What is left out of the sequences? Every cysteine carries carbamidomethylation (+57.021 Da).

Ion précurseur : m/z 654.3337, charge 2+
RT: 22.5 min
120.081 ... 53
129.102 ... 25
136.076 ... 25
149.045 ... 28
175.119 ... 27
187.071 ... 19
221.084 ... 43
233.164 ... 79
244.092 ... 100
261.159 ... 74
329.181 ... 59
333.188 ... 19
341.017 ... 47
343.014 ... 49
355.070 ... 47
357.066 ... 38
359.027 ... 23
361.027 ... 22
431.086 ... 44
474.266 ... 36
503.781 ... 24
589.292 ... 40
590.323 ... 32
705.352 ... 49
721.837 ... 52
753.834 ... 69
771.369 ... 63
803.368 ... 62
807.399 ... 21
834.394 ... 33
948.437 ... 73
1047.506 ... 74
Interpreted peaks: y1 +R (175.12), y3 +GT (333.19), y6 +GSL (590.32), y7 +D (705.35), y8 +E (834.39), y9 +N (948.44), y10 +V (1047.51), b2 +FL (261.16), b4 +VN (474.27), a2 (233.16), immonium F (120.08)
Candidate sequences:
#1 FLVNEDGSLGTR, high, 99%
Calculated monoisotopic mass: 1306.6517 Da
Precursor error: +0.9 ppm
Backbone bonds with an ion: 7 of 11
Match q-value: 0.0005
Observed mass: 1306.653 Da

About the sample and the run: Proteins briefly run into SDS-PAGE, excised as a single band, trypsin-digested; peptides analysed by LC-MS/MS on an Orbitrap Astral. Experimental condition: material: biological traces on historical clothing; extract: SDS-PAGE single band, trypsin digest. The digesting enzyme was trypsin. Acquisition instrument: Orbitrap Astral.